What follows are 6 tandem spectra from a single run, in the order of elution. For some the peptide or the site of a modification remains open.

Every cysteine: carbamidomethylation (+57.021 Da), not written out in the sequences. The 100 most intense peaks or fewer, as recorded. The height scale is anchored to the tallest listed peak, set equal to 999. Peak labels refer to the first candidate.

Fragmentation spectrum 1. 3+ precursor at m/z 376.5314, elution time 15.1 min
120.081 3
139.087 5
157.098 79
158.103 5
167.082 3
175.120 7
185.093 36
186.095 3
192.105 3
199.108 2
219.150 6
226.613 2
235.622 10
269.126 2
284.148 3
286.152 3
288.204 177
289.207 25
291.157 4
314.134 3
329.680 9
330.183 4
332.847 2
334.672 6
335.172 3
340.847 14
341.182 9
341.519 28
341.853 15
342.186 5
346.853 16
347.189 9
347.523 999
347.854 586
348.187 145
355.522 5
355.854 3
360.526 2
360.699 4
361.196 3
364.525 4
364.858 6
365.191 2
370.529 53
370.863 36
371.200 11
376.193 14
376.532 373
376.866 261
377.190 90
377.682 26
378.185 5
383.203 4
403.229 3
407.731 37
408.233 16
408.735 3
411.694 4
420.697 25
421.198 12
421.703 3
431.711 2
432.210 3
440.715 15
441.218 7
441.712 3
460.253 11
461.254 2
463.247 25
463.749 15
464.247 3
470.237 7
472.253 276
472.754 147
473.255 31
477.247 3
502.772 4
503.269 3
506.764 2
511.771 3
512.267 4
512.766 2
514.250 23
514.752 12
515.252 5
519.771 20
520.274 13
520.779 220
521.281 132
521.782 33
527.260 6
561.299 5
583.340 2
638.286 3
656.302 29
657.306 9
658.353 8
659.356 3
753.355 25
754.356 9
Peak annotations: [(157.10, "a2"), (158.10, "a2 M+1"), (167.08, "b2-H2O"), (175.12, "y1"), (185.09, "b2"), (186.10, "b2 M+1"), (199.11, "internal PT"), (235.62, "b4^2+"), (284.15, "b5^2+"), (286.15, "internal ER"), (288.20, "y2"), (289.21, "y2 M+1"), (314.13, "b3"), (329.68, "y6^2+"), (330.18, "y6^2+ M+1"), (334.67, "b6^2+"), (335.17, "b6^2+ M+1"), (347.52, "y9^3+"), (347.85, "y9^3+ M+1"), (348.19, "y9^3+ M+2"), (370.53, "precursor-H2O^3+"), (370.86, "precursor-H2O^3+ M+1"), (371.20, "precursor-H2O^3+ M+2"), (376.53, "precursor^3+"), (376.87, "precursor^3+ M+1"), (383.20, "internal PER"), (403.23, "y3"), (407.73, "y7^2+"), (408.23, "y7^2+ M+1"), (408.74, "y7^2+ M+2"), (411.69, "b8-H2O^2+"), (420.70, "b8^2+"), (421.20, "b8^2+ M+1"), (421.70, "b8^2+ M+2"), (460.25, "y4"), (461.25, "y4 M+1"), (463.25, "y8-H2O^2+"), (463.75, "y8-H2O^2+ M+1"), (464.25, "y8-H2O^2+ M+2"), (470.24, "b4"), (472.25, "y8^2+"), (472.75, "y8^2+ M+1"), (473.26, "y8^2+ M+2"), (511.77, "y9-H2O^2+"), (512.27, "y9-NH3^2+"), (512.77, "y9-NH3^2+ M+1"), (520.78, "y9^2+"), (521.28, "y9^2+ M+1"), (521.78, "y9^2+ M+2"), (561.30, "y5"), (658.35, "y6"), (659.36, "y6 M+1")]
Suggested sequence: SPERPTGDLR
Chance of being right: 99%
Modified residues: none
Molecular formula: C46H78N16O17
Intensity explained: 89%
Stretches of unproven order: none

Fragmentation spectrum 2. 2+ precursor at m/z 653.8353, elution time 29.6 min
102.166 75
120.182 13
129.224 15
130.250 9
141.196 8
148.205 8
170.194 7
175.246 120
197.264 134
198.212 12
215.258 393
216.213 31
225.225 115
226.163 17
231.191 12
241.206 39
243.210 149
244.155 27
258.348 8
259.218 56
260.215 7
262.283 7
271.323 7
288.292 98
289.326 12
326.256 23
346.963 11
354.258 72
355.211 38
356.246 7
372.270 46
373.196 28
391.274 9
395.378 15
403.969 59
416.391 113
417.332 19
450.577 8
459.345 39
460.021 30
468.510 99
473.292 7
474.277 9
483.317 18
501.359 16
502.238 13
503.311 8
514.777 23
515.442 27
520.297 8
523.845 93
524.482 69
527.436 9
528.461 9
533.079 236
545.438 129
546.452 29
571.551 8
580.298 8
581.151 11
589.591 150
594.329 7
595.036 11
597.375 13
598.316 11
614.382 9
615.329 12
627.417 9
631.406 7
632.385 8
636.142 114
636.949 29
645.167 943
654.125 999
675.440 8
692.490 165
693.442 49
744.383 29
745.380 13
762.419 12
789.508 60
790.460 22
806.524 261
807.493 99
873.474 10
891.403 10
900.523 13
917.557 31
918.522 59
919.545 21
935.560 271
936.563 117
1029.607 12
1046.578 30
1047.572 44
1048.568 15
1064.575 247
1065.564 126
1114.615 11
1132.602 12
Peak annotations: [(580.30, "y9-H2O^2+")]
Suggested sequence: ELEENFEKLR
Chance of being right: 60%

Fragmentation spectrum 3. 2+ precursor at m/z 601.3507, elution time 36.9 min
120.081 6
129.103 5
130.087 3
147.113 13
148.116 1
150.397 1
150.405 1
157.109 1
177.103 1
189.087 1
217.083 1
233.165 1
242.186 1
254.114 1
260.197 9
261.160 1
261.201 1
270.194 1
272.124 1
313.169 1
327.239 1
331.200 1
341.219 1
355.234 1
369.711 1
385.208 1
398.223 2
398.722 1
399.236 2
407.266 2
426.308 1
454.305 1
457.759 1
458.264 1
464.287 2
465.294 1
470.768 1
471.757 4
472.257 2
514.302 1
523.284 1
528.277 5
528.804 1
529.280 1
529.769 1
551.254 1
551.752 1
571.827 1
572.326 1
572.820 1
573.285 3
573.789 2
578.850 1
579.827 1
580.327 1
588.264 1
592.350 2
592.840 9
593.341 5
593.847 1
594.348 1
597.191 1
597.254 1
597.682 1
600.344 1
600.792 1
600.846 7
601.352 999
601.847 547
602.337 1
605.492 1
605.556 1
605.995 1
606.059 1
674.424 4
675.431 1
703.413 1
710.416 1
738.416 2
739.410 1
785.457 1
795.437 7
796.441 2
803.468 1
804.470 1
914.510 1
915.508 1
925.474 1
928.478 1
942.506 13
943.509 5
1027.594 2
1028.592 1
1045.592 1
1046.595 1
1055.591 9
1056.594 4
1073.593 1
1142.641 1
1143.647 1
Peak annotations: [(120.08, "imm F"), (129.10, "y1-H2O"), (130.09, "y1-NH3"), (147.11, "y1"), (148.12, "y1 M+1"), (233.17, "internal FI-CO"), (242.19, "y2-H2O"), (260.20, "y2"), (261.16, "internal FI"), (261.20, "y2 M+1"), (270.19, "b2"), (313.17, "b5^2+"), (369.71, "b6^2+"), (398.22, "b7^2+"), (398.72, "b7^2+ M+1"), (399.24, "b3"), (407.27, "y3"), (464.29, "y4"), (465.29, "y4 M+1"), (471.76, "b8^2+"), (472.26, "b8^2+ M+1"), (528.28, "b4"), (529.28, "b4 M+1"), (592.35, "precursor-H2O^2+"), (592.84, "precursor-NH3^2+"), (593.34, "precursor-NH3^2+ M+1"), (593.85, "precursor-NH3^2+ M+2"), (594.35, "precursor-NH3^2+ M+3"), (601.35, "precursor^2+"), (674.42, "y6"), (675.43, "y6 M+1"), (710.42, "a6"), (738.42, "b6"), (785.46, "y7-H2O"), (795.44, "b7"), (796.44, "b7 M+1"), (803.47, "y7"), (804.47, "y7 M+1"), (914.51, "a8"), (915.51, "a8 M+1"), (925.47, "b8-NH3"), (942.51, "b8"), (943.51, "b8 M+1"), (1027.59, "a9"), (1028.59, "a9 M+1"), (1045.59, "y9"), (1046.60, "y9 M+1"), (1055.59, "b9"), (1056.59, "b9 M+1")]
Suggested sequence: RLEEPLGFIK
Chance of being right: 99%
Modified residues: none
Molecular formula: C56H92N14O15
Intensity explained: 66%
Stretches of unproven order: none

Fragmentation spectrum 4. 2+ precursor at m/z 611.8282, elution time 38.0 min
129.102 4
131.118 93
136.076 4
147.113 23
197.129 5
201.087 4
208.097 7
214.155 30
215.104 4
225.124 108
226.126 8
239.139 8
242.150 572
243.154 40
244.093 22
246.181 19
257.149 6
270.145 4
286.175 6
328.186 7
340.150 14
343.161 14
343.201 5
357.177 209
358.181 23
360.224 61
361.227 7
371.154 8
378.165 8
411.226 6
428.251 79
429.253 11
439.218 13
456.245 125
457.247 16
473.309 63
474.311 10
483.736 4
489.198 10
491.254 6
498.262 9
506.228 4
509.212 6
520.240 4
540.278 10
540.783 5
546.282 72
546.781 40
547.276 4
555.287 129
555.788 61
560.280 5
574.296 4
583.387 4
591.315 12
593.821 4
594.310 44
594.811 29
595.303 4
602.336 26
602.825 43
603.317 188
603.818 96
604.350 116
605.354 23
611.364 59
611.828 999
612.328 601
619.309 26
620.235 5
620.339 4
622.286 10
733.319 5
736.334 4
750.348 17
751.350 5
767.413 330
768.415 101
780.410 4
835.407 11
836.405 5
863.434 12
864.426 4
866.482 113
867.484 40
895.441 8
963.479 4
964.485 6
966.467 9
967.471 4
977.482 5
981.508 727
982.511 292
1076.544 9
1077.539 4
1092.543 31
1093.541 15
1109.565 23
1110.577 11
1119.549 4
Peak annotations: [(129.10, "y1-H2O"), (136.08, "imm Y"), (147.11, "y1"), (214.16, "a2"), (215.10, "internal DV"), (225.12, "b2-NH3"), (226.13, "b2-NH3 M+1"), (242.15, "b2"), (243.15, "b2 M+1"), (244.09, "internal QD"), (246.18, "y2"), (340.15, "b3-NH3"), (343.16, "internal QDV"), (343.20, "y3-NH3"), (357.18, "b3"), (358.18, "b3 M+1"), (360.22, "y3"), (361.23, "y3 M+1"), (378.17, "internal DVY"), (428.25, "a4"), (429.25, "a4 M+1"), (439.22, "b4-NH3"), (456.25, "b4"), (457.25, "b4 M+1"), (473.31, "y4"), (474.31, "y4 M+1"), (491.25, "y8^2+"), (506.23, "internal QDVY"), (546.28, "y9-H2O^2+"), (546.78, "y9-H2O^2+ M+1"), (555.29, "y9^2+"), (555.79, "y9^2+ M+1"), (591.32, "a5"), (602.83, "precursor-H2O^2+"), (603.32, "precursor-NH3^2+"), (603.82, "precursor-NH3^2+ M+1"), (604.35, "y5"), (605.35, "y5 M+1"), (611.83, "precursor^2+"), (612.33, "precursor^2+ M+1"), (619.31, "b5"), (733.32, "b6-NH3"), (750.35, "b6"), (751.35, "b6 M+1"), (767.41, "y6"), (768.42, "y6 M+1"), (863.43, "b7"), (866.48, "y7"), (867.48, "y7 M+1"), (964.49, "y8-NH3"), (977.48, "b8"), (981.51, "y8"), (982.51, "y8 M+1"), (1076.54, "b9"), (1077.54, "b9 M+1"), (1092.54, "y9-NH3"), (1093.54, "y9-NH3 M+1"), (1109.57, "y9"), (1110.58, "y9 M+1")]
Suggested sequence: LQDVYMLNVK
Chance of being right: 99%
Modified residues: none
Molecular formula: C55H91N13O16S
Intensity explained: 93%
Stretches of unproven order: none

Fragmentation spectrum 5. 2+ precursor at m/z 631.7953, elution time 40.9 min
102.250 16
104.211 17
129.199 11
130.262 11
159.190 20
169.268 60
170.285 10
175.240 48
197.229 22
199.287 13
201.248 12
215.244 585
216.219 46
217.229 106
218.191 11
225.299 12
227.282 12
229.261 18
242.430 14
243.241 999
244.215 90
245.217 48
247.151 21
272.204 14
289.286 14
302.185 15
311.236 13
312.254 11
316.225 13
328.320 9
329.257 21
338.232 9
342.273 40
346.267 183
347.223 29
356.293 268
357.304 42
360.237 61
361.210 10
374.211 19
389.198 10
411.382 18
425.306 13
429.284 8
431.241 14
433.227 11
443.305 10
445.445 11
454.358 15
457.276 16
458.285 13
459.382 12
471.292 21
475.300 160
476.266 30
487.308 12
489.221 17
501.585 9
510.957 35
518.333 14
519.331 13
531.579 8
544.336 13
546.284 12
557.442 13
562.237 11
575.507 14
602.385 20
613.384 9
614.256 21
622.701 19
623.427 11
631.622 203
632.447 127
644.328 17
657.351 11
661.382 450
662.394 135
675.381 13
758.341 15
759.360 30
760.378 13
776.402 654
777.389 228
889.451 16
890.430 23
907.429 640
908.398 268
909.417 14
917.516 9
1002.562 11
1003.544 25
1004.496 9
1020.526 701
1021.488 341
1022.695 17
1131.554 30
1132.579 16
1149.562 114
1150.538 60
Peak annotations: no ion series assigned
Suggested sequence: IELMDWEGNR
Chance of being right: 60%

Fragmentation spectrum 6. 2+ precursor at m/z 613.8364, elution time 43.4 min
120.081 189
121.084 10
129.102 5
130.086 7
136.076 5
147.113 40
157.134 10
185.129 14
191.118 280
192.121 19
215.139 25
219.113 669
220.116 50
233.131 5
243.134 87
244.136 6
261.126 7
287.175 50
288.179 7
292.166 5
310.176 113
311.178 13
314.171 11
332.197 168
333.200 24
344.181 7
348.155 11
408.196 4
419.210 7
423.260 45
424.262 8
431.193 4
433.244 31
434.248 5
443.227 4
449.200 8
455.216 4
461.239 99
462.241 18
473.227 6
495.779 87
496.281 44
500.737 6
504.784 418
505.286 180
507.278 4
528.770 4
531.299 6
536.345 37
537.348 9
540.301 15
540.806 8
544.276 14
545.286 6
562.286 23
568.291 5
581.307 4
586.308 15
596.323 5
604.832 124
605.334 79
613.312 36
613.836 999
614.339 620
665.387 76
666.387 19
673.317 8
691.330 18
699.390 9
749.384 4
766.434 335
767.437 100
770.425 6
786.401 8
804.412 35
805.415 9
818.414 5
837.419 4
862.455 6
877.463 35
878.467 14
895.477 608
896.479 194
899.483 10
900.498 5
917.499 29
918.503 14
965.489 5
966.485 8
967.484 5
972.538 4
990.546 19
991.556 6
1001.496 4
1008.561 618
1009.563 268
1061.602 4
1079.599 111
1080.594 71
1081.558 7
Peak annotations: [(120.08, "imm F"), (121.08, "imm F M+1"), (129.10, "y1-H2O"), (130.09, "y1-NH3"), (136.08, "imm Y"), (147.11, "y1"), (157.13, "internal AI-CO"), (185.13, "internal AI"), (191.12, "a2"), (192.12, "a2 M+1"), (215.14, "internal IE-CO"), (219.11, "b2"), (220.12, "b2 M+1"), (243.13, "internal IE"), (244.14, "internal IE M+1"), (292.17, "y2-H2O"), (310.18, "y2"), (311.18, "y2 M+1"), (314.17, "internal AIE"), (332.20, "b3"), (333.20, "b3 M+1"), (344.18, "internal IET"), (423.26, "y3"), (424.26, "y3 M+1"), (433.24, "a4"), (434.25, "a4 M+1"), (443.23, "b4-H2O"), (461.24, "b4"), (462.24, "b4 M+1"), (473.23, "internal IETE"), (495.78, "y8-H2O^2+"), (496.28, "y8-H2O^2+ M+1"), (504.78, "y8^2+"), (505.29, "y8^2+ M+1"), (531.30, "y9-H2O^2+"), (536.35, "y4"), (537.35, "y4 M+1"), (540.30, "y9^2+"), (540.81, "y9^2+ M+1"), (544.28, "b5-H2O"), (562.29, "b5"), (604.83, "precursor-H2O^2+"), (605.33, "precursor-H2O^2+ M+1"), (613.84, "precursor^2+"), (614.34, "precursor^2+ M+1"), (665.39, "y5"), (666.39, "y5 M+1"), (673.32, "b6-H2O"), (691.33, "b6"), (766.43, "y6"), (767.44, "y6 M+1"), (786.40, "b7-H2O"), (804.41, "b7"), (805.42, "b7 M+1"), (877.46, "y7-H2O"), (878.47, "y7-H2O M+1"), (895.48, "y7"), (896.48, "y7 M+1"), (899.48, "b8-H2O"), (917.50, "b8"), (918.50, "b8 M+1"), (990.55, "y8-H2O"), (991.56, "y8-H2O M+1"), (1008.56, "y8"), (1009.56, "y8 M+1"), (1079.60, "y9"), (1080.59, "y9 M+1")]
Suggested sequence: FAIETELIYK
Chance of being right: 99%
Modified residues: none
Molecular formula: C59H91N11O17
Intensity explained: 96%
Stretches of unproven order: none

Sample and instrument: Sample conditions: run type: standard. The method of fragmentation was HCD. The sample consists of synthetic peptides.